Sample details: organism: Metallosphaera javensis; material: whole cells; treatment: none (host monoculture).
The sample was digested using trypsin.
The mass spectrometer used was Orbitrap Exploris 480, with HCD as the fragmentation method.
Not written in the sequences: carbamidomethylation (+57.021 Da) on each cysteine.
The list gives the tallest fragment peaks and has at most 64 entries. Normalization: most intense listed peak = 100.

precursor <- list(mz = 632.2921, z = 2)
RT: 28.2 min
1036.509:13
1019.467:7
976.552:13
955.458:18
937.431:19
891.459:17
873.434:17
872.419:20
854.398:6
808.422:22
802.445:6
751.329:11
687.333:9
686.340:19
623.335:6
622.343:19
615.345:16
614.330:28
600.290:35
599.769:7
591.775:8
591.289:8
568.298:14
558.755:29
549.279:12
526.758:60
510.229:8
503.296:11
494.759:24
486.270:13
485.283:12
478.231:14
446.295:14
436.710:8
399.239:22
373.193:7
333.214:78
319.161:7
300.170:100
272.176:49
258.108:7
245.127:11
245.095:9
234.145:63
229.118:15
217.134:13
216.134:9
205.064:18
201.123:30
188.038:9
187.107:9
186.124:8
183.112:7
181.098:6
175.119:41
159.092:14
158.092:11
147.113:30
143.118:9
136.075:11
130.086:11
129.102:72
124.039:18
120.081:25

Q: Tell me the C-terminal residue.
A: It is arginine (R).

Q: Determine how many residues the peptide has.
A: Length: 9 residues.

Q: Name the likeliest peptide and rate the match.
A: FPM(+15.99)WHQM(+15.99)VR
Confidence: secure, 99%
Could also be: -

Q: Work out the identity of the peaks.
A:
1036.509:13 [?]
1019.467:7 [y(7)]
976.552:13 [?]
955.458:18 [y(7)-CH4SO]
937.431:19 [?]
891.459:17 [?]
873.434:17 [?]
872.419:20 [y(6)]
854.398:6 [?]
808.422:22 [y(6)-CH4SO]
802.445:6 [?]
751.329:11 [?]
687.333:9 [?]
686.340:19 [y(5)]
623.335:6 [?]
622.343:19 [y(5)-CH4SO]
615.345:16 [?]
614.330:28 [?]
600.290:35 [precursor-CH4SO++]
599.769:7 [?]
591.775:8 [?]
591.289:8 [?]
568.298:14 [?]
558.755:29 [y(8)++]
549.279:12 [y(4)]
526.758:60 [y(8)-CH4SO++]
510.229:8 [y(7)++]
503.296:11 [?]
494.759:24 [?]
486.270:13 [?]
485.283:12 [y(4)-CH4SO]
478.231:14 [y(7)-CH4SO++]
446.295:14 [?]
436.710:8 [y(6)++]
399.239:22 [?]
373.193:7 [?]
333.214:78 [?]
319.161:7 [?]
300.170:100 [?]
272.176:49 [?]
258.108:7 [?]
245.127:11 [b(2)]
245.095:9 [?]
234.145:63 [?]
229.118:15 [?]
217.134:13 [a(2)]
216.134:9 [?]
205.064:18 [?]
201.123:30 [?]
188.038:9 [?]
187.107:9 [?]
186.124:8 [?]
183.112:7 [?]
181.098:6 [?]
175.119:41 [y(1)]
159.092:14 [imm(W)]
158.092:11 [y(1)-NH3]
147.113:30 [?]
143.118:9 [?]
136.075:11 [?]
130.086:11 [?]
129.102:72 [?]
124.039:18 [?]
120.081:25 [imm(F)]

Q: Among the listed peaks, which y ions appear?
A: y1, y4, y5, y6, y7 and y8.

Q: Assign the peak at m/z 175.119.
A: Peak at m/z 175.119, assigned y(1): the last residue (R), charge 1+.

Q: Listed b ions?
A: b2.

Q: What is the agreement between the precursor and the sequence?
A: A theoretical m/z of 632.2917 puts the error at +0.6 ppm.